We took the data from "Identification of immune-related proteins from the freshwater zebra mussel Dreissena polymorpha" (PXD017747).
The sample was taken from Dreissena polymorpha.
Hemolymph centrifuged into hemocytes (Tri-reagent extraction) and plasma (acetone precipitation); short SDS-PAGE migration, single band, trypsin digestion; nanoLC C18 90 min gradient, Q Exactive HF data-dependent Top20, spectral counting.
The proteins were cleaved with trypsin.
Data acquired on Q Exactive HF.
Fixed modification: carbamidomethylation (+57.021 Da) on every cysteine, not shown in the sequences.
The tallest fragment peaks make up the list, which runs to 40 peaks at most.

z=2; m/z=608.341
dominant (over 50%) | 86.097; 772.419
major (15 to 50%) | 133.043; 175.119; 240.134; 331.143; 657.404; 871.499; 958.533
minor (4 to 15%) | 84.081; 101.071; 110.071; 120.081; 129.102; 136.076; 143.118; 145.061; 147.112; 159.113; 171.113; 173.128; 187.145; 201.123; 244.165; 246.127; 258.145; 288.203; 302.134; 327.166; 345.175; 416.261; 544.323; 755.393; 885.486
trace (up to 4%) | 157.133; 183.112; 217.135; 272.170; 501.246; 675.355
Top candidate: SGLSVDLQQLR (almost certain, 99%)
PTMs: none
Elemental formula: C51H90N16O18
Intensity explained: 55%
Stretches of unproven order: S1-G2, V5-D6
Fragment annotation: 86.097 (Imm-L/I), 101.071 (Imm-Q), 143.118 (GL-CO internal), 145.061 (b2), 171.113 (GL internal), 173.128 (LS-CO internal), 175.119 (y1), 183.112 (LS-H2O internal), 201.123 (LS internal), 240.134 (b3-H2O), 258.145 (b3), 288.203 (y2), 302.134 (SVD internal), 327.166 (b4-H2O), 345.175 (b4), 416.261 (y3), 544.323 (y4), 657.404 (y5), 871.499 (y7), 958.533 (y8)